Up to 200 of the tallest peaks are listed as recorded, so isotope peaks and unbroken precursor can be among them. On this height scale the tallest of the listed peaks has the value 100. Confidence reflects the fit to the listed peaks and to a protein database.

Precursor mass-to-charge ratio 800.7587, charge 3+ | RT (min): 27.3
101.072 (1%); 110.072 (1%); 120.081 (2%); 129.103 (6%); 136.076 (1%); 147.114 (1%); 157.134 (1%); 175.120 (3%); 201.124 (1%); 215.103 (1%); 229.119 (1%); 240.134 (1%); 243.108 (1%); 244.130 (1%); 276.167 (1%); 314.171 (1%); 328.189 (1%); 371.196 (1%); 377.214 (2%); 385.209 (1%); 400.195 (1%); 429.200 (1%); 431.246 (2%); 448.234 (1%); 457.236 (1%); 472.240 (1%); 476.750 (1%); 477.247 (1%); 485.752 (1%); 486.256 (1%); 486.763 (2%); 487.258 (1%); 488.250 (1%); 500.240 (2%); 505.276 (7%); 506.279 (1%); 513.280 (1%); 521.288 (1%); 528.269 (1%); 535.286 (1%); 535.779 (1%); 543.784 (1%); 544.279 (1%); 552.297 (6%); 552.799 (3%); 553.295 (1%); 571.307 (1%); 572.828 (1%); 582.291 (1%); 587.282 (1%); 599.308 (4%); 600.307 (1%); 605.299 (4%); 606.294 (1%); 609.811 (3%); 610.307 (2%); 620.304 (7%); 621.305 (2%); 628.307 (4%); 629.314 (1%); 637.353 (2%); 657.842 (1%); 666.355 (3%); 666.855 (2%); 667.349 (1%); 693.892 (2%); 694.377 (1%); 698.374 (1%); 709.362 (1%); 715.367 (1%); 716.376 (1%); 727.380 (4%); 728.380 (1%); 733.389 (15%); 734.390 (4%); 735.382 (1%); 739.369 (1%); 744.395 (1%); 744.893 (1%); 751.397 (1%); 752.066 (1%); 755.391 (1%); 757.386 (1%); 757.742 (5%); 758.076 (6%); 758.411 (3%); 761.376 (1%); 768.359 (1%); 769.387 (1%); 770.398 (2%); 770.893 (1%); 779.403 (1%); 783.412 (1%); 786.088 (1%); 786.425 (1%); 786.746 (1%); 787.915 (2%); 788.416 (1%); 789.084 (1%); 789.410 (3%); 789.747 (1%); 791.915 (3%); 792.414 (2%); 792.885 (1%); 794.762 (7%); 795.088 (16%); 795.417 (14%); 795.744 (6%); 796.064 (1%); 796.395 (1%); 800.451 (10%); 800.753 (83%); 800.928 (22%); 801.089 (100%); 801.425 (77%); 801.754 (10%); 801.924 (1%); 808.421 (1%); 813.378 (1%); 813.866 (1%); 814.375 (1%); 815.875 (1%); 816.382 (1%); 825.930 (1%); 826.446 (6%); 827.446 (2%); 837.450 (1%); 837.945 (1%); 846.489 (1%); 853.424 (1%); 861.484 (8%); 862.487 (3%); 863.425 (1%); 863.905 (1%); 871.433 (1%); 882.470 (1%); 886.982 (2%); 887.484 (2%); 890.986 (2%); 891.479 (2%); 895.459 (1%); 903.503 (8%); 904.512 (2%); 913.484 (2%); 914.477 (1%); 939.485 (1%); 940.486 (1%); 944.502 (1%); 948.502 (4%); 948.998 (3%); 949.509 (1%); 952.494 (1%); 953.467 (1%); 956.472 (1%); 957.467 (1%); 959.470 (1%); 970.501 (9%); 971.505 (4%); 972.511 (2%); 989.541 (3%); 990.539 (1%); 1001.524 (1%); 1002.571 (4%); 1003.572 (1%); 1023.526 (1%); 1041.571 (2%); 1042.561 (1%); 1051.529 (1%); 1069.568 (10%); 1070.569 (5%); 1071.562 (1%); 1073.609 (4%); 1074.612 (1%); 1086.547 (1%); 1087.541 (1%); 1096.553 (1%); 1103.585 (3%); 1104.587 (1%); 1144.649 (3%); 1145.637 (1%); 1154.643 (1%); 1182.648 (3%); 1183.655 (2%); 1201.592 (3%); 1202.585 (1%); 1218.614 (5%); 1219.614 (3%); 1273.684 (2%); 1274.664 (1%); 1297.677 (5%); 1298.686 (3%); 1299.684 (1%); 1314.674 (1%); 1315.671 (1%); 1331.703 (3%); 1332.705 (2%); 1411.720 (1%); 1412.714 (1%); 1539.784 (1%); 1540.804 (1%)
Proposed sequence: ENRLDVVSGVLDNQKLDQTTR (99%)
PTMs: none
Mass error: +5.7 ppm
Intensity explained: 77%
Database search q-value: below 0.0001
Source protein: Flagellar hook-associated protein FlgL, putative (DVU_0520, Q72EP9)
Residues: 461-481
Peak labels: 175.120 y1, 276.167 y2, 377.214 y3, 505.276 y4, 620.304 y5, 733.389 y6, 861.484 y7, 431.246 y7++, 989.541 y8, 1103.585 y9, 552.297 y9++, 1218.614 y10, 609.811 y10++, 1331.703 y11, 666.355 y11++, 744.395 y13++, 787.915 y14++, 837.450 y15++, 886.982 y16++, 944.502 y17++, 757.742 y20+++, 400.195 b3, 513.280 b4, 628.307 b5, 727.380 b6, 826.446 b7, 913.484 b8, 970.501 b9, 485.752 b9++, 1069.568 b10, 535.286 b10++, 1182.648 b11, 1297.677 b12, 1411.720 b13, 1539.784 b14, 770.398 b14++, 890.986 b16++, 948.502 b17++, 488.250 y4-NH3, 486.763 y8-NH3++, 1086.547 y9-NH3, 543.784 y9-NH3++, 1201.592 y10-NH3, 1314.674 y11-NH3, 657.842 y11-NH3++, 779.403 y14-NH3++, 709.362 b6-H2O, 895.459 b8-H2O, 448.234 b8-H2O++, 952.494 b9-H2O, 953.467 b9-NH3, 476.750 b9-H2O++, 825.930 b15-NH3++, 882.470 b16-NH3++, 939.485 b17-H2O++, 1041.571 a10, 794.762 parent-H2O+++, 795.088 parent-NH3+++, 800.753 parent+++, 201.124 int LD-CO, 215.103 int DV, 229.119 int LD, 243.108 int NQ, 244.130 int VSG, 314.171 int DVV, 328.189 int LDV, 385.209 int GVLD, 101.072 imm Q, 477.247 b9-H2O++ M+1, 486.256 b9++ M+1, 506.279 y4 M+1, 552.799 y9++ M+1, 610.307 y10++ M+1, 621.305 y5 M+1, 629.314 b5 M+1, 666.855 y11++ M+1, 728.380 b6 M+1, 734.390 y6 M+1, 744.893 y13++ M+1, 758.076 y20+++ M+1, 758.411 y20+++ M+2, 788.416 y14++ M+1, 795.417 parent-NH3+++ M+1, 801.089 parent+++ M+1, 801.425 parent+++ M+2, 801.754 parent+++ M+3, 827.446 b7 M+1, 837.945 y15++ M+1, 862.487 y7 M+1, 887.484 y16++ M+1, 948.998 b17++ M+1, 971.505 b9 M+1, 972.511 b9 M+2, 990.539 y8 M+1, 1070.569 b10 M+1, 1087.541 y9-NH3 M+1, 1104.587 y9 M+1, 1183.655 b11 M+1, 1202.585 y10-NH3 M+1, 1219.614 y10 M+1, 1298.686 b12 M+1, 1299.684 b12 M+2, 1315.671 y11-NH3 M+1, 1332.705 y11 M+1, 1412.714 b13 M+1

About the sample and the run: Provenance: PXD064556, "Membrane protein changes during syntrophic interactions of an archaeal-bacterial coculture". Species in the dataset: Nitratidesulfovibrio vulgaris str. Hildenborough and Methanococcus maripaludis S2. The sample: material: whole cells; medium: CCMA medium, anaerobic, 37 °C; time: stationary phase. Protein cleavage by trypsin. The mass spectrometer used was Orbitrap Exploris 480, with HCD as the fragmentation method.